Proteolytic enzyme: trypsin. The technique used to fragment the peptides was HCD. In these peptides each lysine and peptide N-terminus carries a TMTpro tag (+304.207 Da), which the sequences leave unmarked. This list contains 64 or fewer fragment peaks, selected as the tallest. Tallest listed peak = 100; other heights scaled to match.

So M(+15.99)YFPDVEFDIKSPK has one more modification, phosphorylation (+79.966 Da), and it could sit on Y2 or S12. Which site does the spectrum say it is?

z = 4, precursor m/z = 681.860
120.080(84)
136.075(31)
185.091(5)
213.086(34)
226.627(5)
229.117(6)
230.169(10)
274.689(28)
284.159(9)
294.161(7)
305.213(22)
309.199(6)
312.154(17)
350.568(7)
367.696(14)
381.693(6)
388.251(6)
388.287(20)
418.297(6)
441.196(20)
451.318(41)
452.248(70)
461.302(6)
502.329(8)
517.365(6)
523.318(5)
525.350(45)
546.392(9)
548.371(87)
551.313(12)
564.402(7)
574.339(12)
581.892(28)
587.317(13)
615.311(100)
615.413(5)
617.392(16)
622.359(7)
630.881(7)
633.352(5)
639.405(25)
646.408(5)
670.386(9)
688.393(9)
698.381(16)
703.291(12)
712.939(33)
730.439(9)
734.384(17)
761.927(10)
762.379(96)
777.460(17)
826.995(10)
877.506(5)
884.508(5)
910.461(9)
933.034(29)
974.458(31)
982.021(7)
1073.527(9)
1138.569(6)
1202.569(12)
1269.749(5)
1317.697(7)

It sits on S12: M(+15.99)YFPDVEFDIKS(+79.97)PK. When tested against b2+ at 615.311, b3+ at 762.379 and b5+ at 974.458, the placement at S12 holds and the placement at Y2 does not.

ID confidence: confident
Fragment matches:
imm. F 120.08
imm. Y 136.08
PD-CO internal 185.09
PD internal 213.09
VE internal 229.12
y2++ 274.69
whole tag 305.21
y3-H3PO4++ 309.20
PDV internal 312.15
PDVE internal 441.20
y1+ 451.32
b1+ 452.25
y4-H3PO4++ 525.35
IK internal 546.39
y2+ 548.37
b2-CH4SO+ 551.31
y4++ 574.34
y5-H3PO4++ 581.89
a2+ 587.32
b2+ 615.31
y3-H3PO4+ 617.39
y5++ 630.88
y6-H3PO4++ 639.41
y6++ 688.39
b3-CH4SO+ 698.38
PDVEFD internal 703.29
y7-H3PO4++ 712.94
a3+ 734.38
y7++ 761.93
b3+ 762.38
y8-H3PO4++ 777.46
y9-H3PO4++ 827.00
y10-H3PO4++ 884.51
b5-CH4SO+ 910.46
y11-H3PO4++ 933.03
b5+ 974.46
y11++ 982.02
b6+ 1073.53
b7-CH4SO+ 1138.57
b7+ 1202.57